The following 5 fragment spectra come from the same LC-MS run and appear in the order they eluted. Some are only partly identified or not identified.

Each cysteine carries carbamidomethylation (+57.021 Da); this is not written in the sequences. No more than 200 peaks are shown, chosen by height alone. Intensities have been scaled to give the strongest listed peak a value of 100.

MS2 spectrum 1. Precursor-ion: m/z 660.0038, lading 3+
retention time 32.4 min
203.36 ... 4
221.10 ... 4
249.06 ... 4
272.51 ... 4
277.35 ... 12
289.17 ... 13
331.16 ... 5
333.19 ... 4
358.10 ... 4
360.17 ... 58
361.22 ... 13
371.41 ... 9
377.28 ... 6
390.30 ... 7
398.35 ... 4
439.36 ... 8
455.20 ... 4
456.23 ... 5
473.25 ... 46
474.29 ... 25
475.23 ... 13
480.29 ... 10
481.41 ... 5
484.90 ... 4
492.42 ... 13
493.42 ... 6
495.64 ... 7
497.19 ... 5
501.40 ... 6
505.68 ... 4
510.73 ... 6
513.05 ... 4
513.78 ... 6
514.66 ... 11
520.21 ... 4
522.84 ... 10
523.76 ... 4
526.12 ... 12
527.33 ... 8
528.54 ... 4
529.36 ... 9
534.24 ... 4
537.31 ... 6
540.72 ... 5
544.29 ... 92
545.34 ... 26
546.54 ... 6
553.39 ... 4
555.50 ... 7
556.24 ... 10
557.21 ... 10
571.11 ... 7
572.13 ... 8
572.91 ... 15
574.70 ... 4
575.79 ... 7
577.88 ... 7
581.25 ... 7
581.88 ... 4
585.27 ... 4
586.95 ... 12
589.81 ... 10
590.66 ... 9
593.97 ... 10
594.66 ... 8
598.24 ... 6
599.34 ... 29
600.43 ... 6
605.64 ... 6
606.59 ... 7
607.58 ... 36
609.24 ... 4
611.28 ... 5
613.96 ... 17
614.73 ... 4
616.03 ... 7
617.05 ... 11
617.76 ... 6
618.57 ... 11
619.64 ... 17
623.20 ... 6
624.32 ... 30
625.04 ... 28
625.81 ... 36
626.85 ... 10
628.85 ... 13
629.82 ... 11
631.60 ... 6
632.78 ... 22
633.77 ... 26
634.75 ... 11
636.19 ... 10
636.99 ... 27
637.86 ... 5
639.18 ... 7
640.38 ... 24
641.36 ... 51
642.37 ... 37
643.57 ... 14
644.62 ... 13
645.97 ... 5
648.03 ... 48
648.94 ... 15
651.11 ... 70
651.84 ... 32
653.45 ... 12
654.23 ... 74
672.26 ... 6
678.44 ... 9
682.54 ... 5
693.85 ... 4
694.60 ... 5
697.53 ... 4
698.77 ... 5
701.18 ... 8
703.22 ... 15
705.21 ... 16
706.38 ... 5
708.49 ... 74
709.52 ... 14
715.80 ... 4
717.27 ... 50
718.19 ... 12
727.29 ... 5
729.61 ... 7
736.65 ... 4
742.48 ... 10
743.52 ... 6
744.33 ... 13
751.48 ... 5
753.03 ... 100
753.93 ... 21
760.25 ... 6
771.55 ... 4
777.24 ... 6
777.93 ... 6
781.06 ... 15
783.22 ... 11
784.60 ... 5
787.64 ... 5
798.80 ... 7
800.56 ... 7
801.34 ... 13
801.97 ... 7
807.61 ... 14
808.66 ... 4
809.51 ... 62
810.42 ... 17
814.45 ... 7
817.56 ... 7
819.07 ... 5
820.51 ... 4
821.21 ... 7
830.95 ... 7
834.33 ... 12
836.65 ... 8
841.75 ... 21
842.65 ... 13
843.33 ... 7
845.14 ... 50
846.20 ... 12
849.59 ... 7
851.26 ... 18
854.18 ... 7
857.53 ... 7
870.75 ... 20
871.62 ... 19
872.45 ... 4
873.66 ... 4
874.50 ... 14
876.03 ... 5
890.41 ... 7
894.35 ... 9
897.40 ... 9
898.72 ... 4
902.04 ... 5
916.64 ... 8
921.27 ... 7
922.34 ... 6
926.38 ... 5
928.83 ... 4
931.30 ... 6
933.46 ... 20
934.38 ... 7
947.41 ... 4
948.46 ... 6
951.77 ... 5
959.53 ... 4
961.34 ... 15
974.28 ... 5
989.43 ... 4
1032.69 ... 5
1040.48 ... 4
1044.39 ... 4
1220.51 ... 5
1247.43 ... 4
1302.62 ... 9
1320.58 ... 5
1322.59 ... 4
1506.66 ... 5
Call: IYAEDIEVGNDTLALANR via the M+1 peak, 90%
Molecular formula: C85H137N23O31; Calculated monoisotopic mass: 1975.9851 Da; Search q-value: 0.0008; Order not fixed by the main ion series: I1-Y2, A3-I6, G9-T12, N17-R18
Interpreted peaks: 289.17 = y2 | 360.17 = y3 | 473.25 = y4 | 544.29 = y5 | 522.84 = y10++ | 636.99 = y12++ | 851.26 = y16++ | 705.21 = b6 | 834.33 = b7 | 933.46 = b8 | 1320.58 = b12 | 717.27 = b13++ | 753.03 = b14++ | 809.51 = b15++ | 845.14 = b16++ | 640.38 = y6-NH3 | 651.84 = b12-H2O++ | 708.49 = b13-H2O++ | 361.22 = y3 isotope | 545.34 = y5 isotope | 706.38 = b6 isotope | 934.38 = b8 isotope

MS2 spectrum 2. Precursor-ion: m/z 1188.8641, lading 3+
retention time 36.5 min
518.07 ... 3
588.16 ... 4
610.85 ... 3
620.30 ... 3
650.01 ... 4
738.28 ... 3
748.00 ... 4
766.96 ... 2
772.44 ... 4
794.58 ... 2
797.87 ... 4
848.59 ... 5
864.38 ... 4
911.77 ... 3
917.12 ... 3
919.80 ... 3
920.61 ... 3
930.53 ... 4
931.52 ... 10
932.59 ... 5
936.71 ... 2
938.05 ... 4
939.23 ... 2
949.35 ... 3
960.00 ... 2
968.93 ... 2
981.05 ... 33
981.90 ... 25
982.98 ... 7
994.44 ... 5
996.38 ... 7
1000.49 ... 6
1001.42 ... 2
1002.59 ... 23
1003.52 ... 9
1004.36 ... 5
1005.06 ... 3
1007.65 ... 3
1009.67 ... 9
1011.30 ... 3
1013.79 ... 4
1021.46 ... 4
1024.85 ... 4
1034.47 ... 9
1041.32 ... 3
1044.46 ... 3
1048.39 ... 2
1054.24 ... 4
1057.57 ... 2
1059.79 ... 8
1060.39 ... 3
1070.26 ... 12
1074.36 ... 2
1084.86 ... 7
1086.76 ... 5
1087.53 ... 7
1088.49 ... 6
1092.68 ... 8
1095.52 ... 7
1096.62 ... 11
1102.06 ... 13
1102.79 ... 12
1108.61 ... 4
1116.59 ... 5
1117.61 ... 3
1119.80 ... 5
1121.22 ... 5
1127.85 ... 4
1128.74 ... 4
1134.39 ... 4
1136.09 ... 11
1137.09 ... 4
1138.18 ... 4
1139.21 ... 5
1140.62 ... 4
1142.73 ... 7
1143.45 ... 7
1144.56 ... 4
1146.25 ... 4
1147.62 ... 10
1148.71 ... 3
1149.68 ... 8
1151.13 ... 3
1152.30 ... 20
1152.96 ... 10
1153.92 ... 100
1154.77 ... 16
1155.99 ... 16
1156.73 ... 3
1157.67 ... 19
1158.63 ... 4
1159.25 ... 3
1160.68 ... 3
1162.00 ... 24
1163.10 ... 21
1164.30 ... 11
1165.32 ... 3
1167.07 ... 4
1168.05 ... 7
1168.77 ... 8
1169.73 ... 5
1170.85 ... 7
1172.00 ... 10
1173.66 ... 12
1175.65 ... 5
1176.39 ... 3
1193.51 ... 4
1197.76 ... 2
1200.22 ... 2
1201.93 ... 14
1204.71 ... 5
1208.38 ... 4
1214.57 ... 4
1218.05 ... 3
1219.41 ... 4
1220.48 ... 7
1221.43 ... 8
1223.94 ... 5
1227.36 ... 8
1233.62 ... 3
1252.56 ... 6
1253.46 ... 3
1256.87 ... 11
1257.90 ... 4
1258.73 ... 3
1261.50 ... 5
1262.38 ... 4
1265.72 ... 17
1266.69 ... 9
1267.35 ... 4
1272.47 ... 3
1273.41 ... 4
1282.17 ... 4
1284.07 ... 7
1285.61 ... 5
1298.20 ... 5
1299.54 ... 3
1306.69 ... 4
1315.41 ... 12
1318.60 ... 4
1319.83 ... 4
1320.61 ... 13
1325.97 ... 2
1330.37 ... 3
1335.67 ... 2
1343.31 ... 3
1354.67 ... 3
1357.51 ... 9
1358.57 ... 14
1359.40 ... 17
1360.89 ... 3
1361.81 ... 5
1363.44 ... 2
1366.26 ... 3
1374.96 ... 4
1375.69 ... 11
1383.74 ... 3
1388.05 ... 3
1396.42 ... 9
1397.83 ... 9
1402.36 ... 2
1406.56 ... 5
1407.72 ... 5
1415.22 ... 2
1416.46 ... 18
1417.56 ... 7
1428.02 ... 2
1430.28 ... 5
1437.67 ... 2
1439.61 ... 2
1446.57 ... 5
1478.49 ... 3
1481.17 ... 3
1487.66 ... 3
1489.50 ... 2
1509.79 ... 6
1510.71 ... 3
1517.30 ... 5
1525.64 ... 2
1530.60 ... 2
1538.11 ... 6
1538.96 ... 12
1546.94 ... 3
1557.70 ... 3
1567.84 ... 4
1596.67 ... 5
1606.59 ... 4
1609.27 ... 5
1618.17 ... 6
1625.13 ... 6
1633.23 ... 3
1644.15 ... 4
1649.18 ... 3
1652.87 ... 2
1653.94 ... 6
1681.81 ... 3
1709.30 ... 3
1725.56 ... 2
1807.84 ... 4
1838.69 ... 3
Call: FIGGDGWDSVQVDYADAAQGQYFAN[Deamidated]HYAADSPK, 30%; FIGGDGWDSVQVDYADAAQGQYFANHYAADSPK via the M+1 peak, 20%; FIGGDGWDSVQVDYADAAQGQ[Deamidated]YFANHYAADSPK, 15%; FIGGDGWDSVQVDYADAAQ[Deamidated]GQYFANHYAADSPK, 15%
Interpreted peaks (top candidate): 1152.30 = y21++ | 1201.93 = y22++ | 1315.41 = y24++ | 1359.40 = y25++ | 1416.46 = y26++ | 1034.47 = b10 | 1261.50 = b12 | 1358.57 = b13-H2O | 1262.38 = b12 isotope

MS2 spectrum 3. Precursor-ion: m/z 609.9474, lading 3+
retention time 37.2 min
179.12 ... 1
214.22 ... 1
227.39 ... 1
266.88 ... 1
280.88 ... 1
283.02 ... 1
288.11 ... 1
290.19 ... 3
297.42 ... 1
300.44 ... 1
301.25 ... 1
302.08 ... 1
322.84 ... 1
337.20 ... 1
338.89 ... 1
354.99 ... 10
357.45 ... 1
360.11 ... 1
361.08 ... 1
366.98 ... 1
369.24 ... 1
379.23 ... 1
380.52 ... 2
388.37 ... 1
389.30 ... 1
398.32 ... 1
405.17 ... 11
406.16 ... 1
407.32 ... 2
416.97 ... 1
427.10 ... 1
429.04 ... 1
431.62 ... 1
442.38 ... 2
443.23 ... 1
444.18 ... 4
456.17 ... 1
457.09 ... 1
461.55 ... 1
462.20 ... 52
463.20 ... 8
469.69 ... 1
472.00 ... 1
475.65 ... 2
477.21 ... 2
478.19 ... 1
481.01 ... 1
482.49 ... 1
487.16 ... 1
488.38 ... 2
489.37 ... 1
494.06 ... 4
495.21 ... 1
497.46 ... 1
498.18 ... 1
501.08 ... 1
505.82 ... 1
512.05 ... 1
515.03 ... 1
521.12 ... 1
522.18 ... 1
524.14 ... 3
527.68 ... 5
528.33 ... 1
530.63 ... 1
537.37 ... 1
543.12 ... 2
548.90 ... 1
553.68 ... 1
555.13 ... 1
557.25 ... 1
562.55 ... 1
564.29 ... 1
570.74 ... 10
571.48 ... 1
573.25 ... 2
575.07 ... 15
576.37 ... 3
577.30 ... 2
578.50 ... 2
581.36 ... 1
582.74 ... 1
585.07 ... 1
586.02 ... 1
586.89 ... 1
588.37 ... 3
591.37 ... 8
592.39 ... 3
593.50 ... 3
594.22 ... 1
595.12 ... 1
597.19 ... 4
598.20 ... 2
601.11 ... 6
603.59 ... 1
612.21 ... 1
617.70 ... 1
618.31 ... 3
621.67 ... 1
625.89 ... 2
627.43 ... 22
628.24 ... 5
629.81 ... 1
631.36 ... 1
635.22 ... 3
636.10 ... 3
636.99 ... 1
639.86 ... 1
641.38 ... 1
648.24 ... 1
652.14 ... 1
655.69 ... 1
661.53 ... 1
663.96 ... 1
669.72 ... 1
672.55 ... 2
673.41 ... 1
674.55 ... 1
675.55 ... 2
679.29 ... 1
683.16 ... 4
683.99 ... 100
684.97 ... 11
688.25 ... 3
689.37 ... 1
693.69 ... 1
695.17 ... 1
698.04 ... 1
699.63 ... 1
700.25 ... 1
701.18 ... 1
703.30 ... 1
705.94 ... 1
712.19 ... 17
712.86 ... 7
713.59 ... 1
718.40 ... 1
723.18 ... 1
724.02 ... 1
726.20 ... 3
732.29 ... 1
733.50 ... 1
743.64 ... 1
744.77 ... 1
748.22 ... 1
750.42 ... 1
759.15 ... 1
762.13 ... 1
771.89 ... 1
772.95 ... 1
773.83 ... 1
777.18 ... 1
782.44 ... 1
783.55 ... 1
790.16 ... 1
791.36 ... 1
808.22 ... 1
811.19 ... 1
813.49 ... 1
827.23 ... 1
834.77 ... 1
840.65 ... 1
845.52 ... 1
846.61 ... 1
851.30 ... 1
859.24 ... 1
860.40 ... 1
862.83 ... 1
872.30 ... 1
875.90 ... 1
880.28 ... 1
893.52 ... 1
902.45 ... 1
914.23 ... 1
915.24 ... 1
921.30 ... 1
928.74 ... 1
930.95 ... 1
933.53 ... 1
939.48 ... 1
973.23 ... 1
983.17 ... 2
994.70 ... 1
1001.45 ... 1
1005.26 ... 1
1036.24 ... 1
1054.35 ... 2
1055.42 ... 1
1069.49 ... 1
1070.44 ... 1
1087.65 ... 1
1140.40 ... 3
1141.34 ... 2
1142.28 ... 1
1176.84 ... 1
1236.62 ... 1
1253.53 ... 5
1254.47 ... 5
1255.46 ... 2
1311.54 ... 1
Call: DMM[Oxidation]GAIFATDALLGN[Deamidated]DR, 80%; DM[Oxidation]MGAIFATDALLGN[Deamidated]DR, 15%
Protein match: Methylcorrinoid:tetrahydrofolate methyltransferase (mtqA, P0DX08)
Interpreted peaks (top candidate): 290.19 = y2 | 405.17 = y3 | 462.20 = y4 | 688.25 = y6 | 597.19 = y11++ | 635.22 = b6 | 1140.40 = b11 | 570.74 = b11++ | 1253.53 = b12 | 627.43 = b12++ | 683.99 = b13++ | 712.19 = b14++ | 444.18 = y4-H2O | 588.37 = y11-H2O++ | 406.16 = y3 isotope | 463.20 = y4 isotope | 689.37 = y6 isotope | 1141.34 = b11 isotope

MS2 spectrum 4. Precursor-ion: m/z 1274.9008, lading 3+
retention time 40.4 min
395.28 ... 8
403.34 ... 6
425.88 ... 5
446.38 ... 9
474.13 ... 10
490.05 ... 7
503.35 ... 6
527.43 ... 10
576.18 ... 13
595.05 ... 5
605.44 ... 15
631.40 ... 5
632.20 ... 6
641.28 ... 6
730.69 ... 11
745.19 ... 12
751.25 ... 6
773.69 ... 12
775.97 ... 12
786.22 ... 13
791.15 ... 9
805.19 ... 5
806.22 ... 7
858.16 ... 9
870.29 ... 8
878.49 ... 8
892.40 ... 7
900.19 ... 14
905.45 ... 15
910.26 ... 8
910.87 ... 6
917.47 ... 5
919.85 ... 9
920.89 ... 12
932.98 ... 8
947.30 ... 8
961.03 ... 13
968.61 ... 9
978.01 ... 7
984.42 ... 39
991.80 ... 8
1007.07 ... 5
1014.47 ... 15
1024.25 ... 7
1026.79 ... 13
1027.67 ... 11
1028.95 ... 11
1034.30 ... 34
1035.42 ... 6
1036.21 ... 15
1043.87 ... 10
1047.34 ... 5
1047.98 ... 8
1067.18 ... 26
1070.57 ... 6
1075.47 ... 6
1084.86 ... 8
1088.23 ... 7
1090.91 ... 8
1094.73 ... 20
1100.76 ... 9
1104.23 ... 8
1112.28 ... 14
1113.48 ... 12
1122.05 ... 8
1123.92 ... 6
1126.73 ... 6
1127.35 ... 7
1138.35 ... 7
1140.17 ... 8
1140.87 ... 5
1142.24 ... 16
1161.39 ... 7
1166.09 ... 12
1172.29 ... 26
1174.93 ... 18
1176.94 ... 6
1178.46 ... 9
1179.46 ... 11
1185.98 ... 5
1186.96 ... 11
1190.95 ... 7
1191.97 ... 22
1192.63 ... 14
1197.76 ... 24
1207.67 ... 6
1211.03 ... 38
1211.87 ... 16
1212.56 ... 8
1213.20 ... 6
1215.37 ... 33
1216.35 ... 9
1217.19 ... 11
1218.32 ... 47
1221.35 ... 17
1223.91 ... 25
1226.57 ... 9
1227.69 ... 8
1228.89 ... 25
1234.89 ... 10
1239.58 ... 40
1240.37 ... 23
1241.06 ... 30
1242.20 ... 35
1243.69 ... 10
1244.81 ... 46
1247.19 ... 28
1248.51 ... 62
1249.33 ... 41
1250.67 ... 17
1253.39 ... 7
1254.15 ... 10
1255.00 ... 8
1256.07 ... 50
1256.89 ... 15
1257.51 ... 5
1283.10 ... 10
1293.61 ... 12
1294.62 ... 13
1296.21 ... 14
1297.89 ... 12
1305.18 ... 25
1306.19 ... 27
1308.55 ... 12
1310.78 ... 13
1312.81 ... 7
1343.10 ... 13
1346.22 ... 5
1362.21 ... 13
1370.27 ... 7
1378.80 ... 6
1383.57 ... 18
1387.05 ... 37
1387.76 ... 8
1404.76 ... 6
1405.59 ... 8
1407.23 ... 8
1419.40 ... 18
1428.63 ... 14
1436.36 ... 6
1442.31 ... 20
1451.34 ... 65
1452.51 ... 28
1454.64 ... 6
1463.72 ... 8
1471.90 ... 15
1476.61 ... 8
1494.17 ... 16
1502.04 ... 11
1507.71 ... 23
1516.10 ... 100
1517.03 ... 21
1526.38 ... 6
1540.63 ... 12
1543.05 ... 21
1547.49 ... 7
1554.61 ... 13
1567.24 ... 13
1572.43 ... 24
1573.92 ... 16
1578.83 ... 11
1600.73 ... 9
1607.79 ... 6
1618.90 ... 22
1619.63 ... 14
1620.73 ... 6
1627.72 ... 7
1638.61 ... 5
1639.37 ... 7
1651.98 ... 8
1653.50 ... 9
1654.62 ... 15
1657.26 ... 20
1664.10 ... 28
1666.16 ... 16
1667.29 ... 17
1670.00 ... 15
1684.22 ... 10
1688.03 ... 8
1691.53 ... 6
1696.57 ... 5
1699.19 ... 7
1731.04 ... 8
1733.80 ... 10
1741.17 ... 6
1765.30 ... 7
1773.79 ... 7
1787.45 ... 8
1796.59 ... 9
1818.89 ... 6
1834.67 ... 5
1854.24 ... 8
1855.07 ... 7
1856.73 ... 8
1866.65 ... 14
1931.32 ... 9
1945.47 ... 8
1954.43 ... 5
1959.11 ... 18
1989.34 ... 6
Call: TENFDALEEYLN[Deamidated]TITVEECAEICGVDPEEM[Oxidation]RK via the M+1 peak, 50%; TENFDALEEYLNTITVEECAEICGVDPEEM[Oxidation]RK via the M+2 peak, 25%; TEN[Deamidated]FDALEEYLNTITVEECAEICGVDPEEM[Oxidation]RK via the M+1 peak, 5%
Interpreted peaks (top candidate): 984.42 = y16++ | 1034.30 = y17++ | 1387.05 = y23++ | 1516.10 = y25++ | 1796.59 = y30++ | 1212.56 = b10 | 1654.62 = b14 | 1293.61 = b22++ | 474.13 = b4-H2O | 1308.55 = b11-NH3 | 1451.34 = y24++ or b25++

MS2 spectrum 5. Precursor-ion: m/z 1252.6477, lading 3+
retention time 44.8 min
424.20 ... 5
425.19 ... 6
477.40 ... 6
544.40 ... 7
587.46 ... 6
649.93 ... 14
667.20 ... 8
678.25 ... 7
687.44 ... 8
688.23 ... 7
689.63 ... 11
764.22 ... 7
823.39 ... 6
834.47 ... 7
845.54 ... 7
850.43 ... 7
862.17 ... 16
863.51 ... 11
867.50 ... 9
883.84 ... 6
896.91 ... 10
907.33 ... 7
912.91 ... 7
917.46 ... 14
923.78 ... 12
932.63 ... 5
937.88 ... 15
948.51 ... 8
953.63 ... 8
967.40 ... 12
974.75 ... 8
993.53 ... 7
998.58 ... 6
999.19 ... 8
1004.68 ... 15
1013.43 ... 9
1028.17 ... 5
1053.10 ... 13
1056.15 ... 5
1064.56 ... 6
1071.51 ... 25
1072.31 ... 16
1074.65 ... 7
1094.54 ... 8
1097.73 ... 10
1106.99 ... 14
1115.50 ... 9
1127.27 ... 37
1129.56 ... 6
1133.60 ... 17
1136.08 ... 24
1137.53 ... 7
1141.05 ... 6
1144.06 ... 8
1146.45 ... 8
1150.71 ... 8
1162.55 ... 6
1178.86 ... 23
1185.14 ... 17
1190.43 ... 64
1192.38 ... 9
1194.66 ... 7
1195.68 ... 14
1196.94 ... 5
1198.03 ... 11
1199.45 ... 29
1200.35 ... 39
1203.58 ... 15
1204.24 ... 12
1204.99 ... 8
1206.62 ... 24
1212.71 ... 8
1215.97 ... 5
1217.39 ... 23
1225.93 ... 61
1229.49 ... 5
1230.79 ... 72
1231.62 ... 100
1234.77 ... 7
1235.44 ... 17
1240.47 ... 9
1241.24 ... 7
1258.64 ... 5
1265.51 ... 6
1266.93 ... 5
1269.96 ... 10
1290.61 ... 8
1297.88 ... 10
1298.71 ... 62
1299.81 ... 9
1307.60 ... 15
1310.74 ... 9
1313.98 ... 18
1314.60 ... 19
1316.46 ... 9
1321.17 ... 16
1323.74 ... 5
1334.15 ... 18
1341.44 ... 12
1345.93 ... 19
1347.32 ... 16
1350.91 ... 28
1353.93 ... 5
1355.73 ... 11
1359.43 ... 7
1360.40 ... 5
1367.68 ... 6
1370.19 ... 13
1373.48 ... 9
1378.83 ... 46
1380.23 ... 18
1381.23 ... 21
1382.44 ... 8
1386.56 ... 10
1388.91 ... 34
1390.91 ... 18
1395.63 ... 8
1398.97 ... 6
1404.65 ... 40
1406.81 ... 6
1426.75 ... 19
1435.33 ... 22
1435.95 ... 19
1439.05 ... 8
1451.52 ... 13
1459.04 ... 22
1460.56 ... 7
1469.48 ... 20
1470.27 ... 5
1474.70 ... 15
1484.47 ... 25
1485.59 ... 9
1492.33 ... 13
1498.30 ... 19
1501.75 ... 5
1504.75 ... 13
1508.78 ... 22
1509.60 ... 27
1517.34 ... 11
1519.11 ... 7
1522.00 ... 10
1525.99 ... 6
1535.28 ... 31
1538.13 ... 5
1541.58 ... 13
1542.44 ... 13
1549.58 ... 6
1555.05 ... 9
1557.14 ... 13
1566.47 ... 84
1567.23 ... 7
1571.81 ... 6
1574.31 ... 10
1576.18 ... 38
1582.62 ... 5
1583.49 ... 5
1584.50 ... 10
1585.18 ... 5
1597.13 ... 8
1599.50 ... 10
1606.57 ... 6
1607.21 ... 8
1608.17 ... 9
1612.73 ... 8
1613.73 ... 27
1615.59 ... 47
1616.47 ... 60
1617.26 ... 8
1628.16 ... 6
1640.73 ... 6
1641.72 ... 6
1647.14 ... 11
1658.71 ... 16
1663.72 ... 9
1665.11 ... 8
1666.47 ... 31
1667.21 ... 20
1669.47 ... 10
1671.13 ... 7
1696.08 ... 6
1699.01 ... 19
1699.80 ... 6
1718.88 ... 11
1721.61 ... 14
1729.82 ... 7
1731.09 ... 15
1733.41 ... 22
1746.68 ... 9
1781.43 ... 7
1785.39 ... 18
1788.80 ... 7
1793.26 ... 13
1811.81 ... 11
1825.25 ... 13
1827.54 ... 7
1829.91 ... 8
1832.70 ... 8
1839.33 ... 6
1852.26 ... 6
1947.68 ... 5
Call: APQQVVDFIEEEVQPVLDANKDLLDMTEIDLKV via the M+2 peak, 98%
Molecular formula: C166H269N39O57S; Calculated monoisotopic mass: 3752.9070 Da; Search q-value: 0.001; Protein match: Adenylosuccinate lyase (purB, A0AAC9QVI5); Order not fixed by the main ion series: A1-P2, P15-L17, D18-K21, D22-L24, M26-I29, D30-V33
Interpreted peaks: 948.51 = y8 | 1404.65 = y12 | 1832.70 = y16 | 1071.51 = y19++ | 1185.14 = y21++ | 1313.98 = y23++ | 1378.83 = y24++ | 1435.33 = y25++ | 1508.78 = y26++ | 1566.47 = y27++ | 1615.59 = y28++ | 1793.26 = y31++ | 425.19 = b4 | 1127.27 = b10 | 1484.47 = b13 | 1612.73 = b14 | 1345.93 = b24++ | 1640.73 = b29++ | 1386.56 = y12-H2O | 1485.59 = b13 isotope

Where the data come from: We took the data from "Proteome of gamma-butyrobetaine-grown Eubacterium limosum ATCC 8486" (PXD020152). The sample was sourced from Eubacterium limosum. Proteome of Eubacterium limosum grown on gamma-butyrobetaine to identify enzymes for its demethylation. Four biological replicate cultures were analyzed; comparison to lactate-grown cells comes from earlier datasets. Cells lysed (RIPA, urea/thiourea), TCA precipitated, reduced, alkylated, trypsin digested; online 2D LC (high-pH C18 in 8 fractions, then low-pH C18) on Orbitrap Fusion, data-dependent MS/MS. Sample conditions: strain: ATCC 8486; genome: CP019962.1; material: cells; treatment: gamma-butyrobetaine as growth substrate; dose: 50 mM; medium: defined anaerobic low salt medium. The protease used was trypsin. MS used: Orbitrap Fusion. Low-resolution MS/MS; allow 0.5 m/z on fragment masses.